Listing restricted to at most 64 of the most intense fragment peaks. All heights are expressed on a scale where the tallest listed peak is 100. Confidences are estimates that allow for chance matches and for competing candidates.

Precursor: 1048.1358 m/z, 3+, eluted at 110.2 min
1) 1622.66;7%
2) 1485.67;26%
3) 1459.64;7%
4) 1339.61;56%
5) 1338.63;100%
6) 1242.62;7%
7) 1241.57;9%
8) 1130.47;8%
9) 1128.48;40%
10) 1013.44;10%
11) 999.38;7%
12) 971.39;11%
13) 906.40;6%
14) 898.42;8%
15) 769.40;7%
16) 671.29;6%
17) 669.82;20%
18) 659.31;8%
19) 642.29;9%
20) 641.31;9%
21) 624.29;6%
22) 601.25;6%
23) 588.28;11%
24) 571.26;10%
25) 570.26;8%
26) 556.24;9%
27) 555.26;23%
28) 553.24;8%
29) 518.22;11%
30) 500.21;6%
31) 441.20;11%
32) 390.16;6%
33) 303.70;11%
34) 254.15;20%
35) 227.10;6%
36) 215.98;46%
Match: ATVANMAPEYGATC[Carbamidomethyl]GYFPIDDETLNYMK - probable
Mods: carbamidomethylation on C14
Elemental formula: C138H204N32O46S3
Intensity explained: 64%
Bonds covered: 9 of 27
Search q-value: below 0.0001
Taxon: Streptococcus mutans
Stretches of unproven order: A1-M6, P8-Y16, D21-E22, T23-L24, N25-K28
Fragment assignments:
- 227.10: internal PE
- 254.15: b(3)-H2O
- 390.16: internal PEY
- 441.20: y(7)-NH3^2
- 518.22: internal PEYGA
- 555.26: y(4)
- 556.24: y(9)-NH3^2
- 570.26: b(6)-H2O
- 571.26: b(6)-NH3
- 588.28: b(6)
- 641.31: b(7)-H2O
- 642.29: b(7)-NH3
- 659.31: b(7)
- 669.82: y(11)^2
- 671.29: internal PIDDET
- 769.40: y(6)
- 1013.44: y(8)
- 1128.48: y(9)
- 1241.57: y(10)
- 1338.63: y(11)
- 1485.67: y(12)

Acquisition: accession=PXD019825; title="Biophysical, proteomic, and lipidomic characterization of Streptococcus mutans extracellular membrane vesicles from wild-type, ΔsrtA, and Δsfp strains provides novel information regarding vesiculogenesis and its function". The sample was obtained from Streptococcus mutans serotype C. Sample conditions: material: cytoplasmic membrane; medium: Terleckyj defined medium; genotype: srtA deletion. The digestion used trypsin. Acquired on Q Exactive HF.